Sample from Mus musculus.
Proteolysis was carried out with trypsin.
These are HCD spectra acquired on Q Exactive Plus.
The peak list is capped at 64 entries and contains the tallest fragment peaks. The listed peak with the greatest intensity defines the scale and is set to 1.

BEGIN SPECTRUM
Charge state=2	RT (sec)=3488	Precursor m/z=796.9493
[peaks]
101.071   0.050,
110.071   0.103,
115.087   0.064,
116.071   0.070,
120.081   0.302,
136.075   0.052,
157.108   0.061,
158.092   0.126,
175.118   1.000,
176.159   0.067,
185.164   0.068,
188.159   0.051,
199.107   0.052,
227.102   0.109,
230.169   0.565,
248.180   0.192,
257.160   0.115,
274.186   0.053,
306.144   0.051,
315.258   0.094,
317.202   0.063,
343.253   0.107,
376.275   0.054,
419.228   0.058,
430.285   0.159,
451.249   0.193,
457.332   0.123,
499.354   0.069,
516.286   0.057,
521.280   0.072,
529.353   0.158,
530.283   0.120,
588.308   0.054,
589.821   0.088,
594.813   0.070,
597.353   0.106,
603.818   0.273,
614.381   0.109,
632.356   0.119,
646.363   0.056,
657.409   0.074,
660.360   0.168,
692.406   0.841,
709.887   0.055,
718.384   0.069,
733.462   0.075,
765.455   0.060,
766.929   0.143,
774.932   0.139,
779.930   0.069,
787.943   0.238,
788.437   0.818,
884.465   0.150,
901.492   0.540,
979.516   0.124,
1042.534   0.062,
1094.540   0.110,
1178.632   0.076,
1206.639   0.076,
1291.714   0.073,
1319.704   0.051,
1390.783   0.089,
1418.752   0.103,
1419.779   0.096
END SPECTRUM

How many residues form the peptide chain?
A total of 12 residues.

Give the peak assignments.
175.118 y1 +R; 274.186 y2 +V; 692.406 y6; 979.516 y9 +TAD; 1094.540 y10 +D; 343.253 b1 +[TMT6plex]-L; 499.354 b2 +R; 614.381 b3 +D; 901.492 b6 +TAD; 451.249 b6²⁺; 530.283 b8²⁺ +GT; 603.818 b9²⁺ +F; 1319.704 b10 +L; 660.360 b10²⁺; 709.887 b11²⁺ +V; 157.108 y1-H2O; 158.092 y1-NH3; 257.160 y2-NH3; 597.353 b3-NH3; 884.465 b6-NH3; 1042.534 b8-NH3; 521.280 b8-H2O²⁺; 594.813 b9-H2O²⁺; 315.258 a1; 1291.714 a10; 787.943 precursor-H2O²⁺; 788.437 precursor-NH3²⁺; 306.144 internal GTF; 419.228 internal GTFL; 120.081 immonium F; 230.169 tag ion

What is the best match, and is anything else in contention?
[TMT6plex]-LRDTADGTFLVR
Assignment confidence: near certain
Alternative assignments: none

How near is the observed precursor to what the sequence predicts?
Calculated m/z 796.9515 implies an error of -2.8 ppm.

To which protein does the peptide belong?
Phosphatidylinositol 3-kinase regulatory subunit alpha (Pik3r1, P26450), residues 347 to 358.

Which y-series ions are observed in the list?
y1, y2, y6, y9 and y10.

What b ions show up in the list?
b1, b2, b3, b6, b8, b9, b10 and b11.